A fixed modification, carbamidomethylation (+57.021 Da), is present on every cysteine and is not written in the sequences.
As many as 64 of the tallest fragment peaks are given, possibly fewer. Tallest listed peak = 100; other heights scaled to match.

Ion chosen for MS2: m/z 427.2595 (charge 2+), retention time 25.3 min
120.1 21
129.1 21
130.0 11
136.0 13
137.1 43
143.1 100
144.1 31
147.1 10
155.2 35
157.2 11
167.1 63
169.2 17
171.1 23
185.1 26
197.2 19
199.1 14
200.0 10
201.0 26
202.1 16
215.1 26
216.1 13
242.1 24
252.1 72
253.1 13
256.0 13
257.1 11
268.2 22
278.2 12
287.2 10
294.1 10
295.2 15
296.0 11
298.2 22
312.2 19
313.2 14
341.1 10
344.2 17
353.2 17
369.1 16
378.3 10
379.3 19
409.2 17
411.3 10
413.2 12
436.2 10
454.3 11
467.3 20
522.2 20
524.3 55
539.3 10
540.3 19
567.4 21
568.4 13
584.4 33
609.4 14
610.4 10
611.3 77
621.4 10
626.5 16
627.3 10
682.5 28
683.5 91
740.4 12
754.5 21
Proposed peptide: VAAVTVAGR[+10.0083] (very high)
Modifications: a heavy SILAC label on R9 | Error: -1.4 ppm | Explained intensity: 25% | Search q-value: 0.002
Explained peaks: 143.1 -> a2, 167.1 -> y1-H2O, 171.1 -> b2, 185.1 -> y1, 242.1 -> y2 or b3, 295.2 -> y3-H2O, 683.5 -> y7, 754.5 -> y8

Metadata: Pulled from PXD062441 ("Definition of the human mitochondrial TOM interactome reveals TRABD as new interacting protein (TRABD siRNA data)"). Sample organism: Homo sapiens. The sample: strain: HEK293 Flp-In T-REx; material: whole cell lysate; medium: SILAC DMEM high glucose with 10% dialyzed FBS; time: 72 h after siRNA transfection; silac mix: TRABD siRNA versus non-targeting siRNA. The enzyme used for digestion was trypsin. The fragmentation method was HCD, and the measurements were made on Orbitrap Ascend. Fragment tolerance: 0.5 m/z.